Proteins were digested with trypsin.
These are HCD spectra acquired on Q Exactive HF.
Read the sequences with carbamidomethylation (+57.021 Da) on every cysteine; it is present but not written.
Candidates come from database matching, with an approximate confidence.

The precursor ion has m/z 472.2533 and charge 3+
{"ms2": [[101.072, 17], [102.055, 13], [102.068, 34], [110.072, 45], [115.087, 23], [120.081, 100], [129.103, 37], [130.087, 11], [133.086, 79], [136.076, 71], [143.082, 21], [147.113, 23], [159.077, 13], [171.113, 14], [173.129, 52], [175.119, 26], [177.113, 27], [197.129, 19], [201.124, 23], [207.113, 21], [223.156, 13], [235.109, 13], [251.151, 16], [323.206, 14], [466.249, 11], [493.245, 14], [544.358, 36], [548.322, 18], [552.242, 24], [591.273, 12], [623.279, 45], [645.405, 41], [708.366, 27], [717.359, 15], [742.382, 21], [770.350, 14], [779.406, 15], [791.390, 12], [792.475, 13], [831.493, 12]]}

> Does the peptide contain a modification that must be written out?
Yep: deamidation on N5.

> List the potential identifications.
HLDAN[Deamidated]AFTAAVRK
Probability correct: 95%

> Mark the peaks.
120.081 immonium F
110.072 immonium H
623.279 b6
645.405 y6
129.103 y1-H2O
544.358 y5
552.242 b5
147.113 y1
251.151 b2
323.206 y6²⁺
770.350 b7
223.156 a2
792.475 y7
466.249 p-H2O³⁺
130.087 y1-NH3

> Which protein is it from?
Response regulator transcription factor (H16_A3043, Q0K7A3), residues 110 to 122.